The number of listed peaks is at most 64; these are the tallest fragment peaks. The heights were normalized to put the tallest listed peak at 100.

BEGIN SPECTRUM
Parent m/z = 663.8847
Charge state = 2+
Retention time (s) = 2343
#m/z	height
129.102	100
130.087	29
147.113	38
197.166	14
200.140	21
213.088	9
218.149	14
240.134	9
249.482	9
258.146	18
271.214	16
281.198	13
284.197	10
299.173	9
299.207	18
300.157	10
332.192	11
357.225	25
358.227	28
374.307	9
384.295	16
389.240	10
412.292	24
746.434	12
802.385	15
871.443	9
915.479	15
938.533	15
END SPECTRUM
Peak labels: 129.10 is y1-H2O, 147.11 is y1, 130.09 is y1-NH3, 412.29 is b4, 258.15 is y2-H2O, 299.21 is b3, 271.21 is a3, 384.30 is a4, 938.53 is b10, 802.39 is y8, 915.48 is y9, 281.20 is b3-H2O, 389.24 is y3, 284.20 is internal-GII, 213.09 is internal-PD
ID: KGIILSGGPDIEK (90%)
Modified residues: none; Formula: C59H103N15O19; Precursor mass error: -0.5 ppm; Explained intensity: 66%; Backbone bonds with an ion: 5 of 12; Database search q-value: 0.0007; From protein: GMP synthase [glutamine-hydrolyzing] subunit A (guaAA, Q58970); Protein positions: 45-57; Species: Methanocaldococcus jannaschii; Peptide ends: one end was not made by the enzyme; Order not fixed by the main ion series: K1-I3, S6-D10, I11-E12

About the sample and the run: Source species: Methanocaldococcus jannaschii. Purified protein run on 12% SDS-PAGE, band cut out, reduced with DTT, in-gel trypsin digestion, C18 desalting; nanoLC (PepMap C18, 25 cm) Q Exactive HF, positive mode, data-dependent top-15 HCD MS/MS. Recorded for this sample: material: purified recombinant glutamine amidotransferase, in-gel tryptic peptides; genotype: D110N substitution. The protease used was trypsin. The spectra were recorded on Q Exactive HF.